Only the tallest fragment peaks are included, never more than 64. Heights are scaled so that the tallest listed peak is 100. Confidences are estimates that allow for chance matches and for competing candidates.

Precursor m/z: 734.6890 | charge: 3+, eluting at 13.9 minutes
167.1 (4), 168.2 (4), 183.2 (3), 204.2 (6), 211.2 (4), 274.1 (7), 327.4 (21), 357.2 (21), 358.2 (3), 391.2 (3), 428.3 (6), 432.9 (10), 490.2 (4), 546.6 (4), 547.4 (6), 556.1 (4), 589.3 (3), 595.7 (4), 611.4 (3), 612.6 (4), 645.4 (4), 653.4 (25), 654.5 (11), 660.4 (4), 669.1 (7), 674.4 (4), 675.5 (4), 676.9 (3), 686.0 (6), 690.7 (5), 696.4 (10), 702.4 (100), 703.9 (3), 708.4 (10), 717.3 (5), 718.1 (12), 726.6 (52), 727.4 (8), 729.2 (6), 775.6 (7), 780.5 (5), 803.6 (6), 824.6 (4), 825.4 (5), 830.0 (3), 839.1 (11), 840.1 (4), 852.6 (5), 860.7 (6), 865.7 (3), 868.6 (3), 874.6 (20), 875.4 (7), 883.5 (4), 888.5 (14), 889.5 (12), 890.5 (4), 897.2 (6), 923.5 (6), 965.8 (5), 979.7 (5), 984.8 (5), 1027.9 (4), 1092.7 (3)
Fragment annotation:
| m/z | ion |
|---|---|
| 702.4 | prec-H3PO4+++ |
| 726.6 | b12-H3PO4++ or y14-H3PO4++ |
| 653.4 | y7 or b5 |
| 327.4 | b5++ or y7++ |
| 357.2 | y3 |
| 874.6 | b16-H3PO4++ |
| 718.1 | b11++ |
| 839.1 | b15-H3PO4++ |
| 432.9 | b7-H3PO4++ |
| 669.1 | b11-H3PO4++ |
| 803.6 | b14-H3PO4++ |
| 428.3 | y4 |
| 852.6 | b14++ |
| 979.7 | b18-H3PO4++ |
| 883.5 | y9 |
| 660.4 | b10++ |
| 358.2 | y3 iso1 |
| 611.4 | b10-H3PO4++ |
| 1092.7 | b9-H3PO4 |
Call: RRKPDQT[+79.9663]LDEDDPGAAPLK
Probability: 90%
Competing matches: none in contention
Modifications: phosphorylation on T7
Chemical formula: C89H149N28O35P
Calculated mass: 2201.0478 Da
Precursor mass error: -1.2 ppm
Bonds covered: 5 of 18
Source protein: Basigin (Bsg, P18572)
Position in protein: 352-370
Observed mass: 2201.045 Da

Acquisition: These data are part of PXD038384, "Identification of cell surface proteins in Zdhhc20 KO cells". The sample was sourced from Mus musculus. Recorded for this sample: material: pancreatic cancer cells; genotype: wild type (parental); extract: cell surface biotinylation enrichment. Enzyme: trypsin. Spectra from Orbitrap Fusion Lumos, fragmentation method HCD. MS2 resolution: low (0.5 m/z tolerance).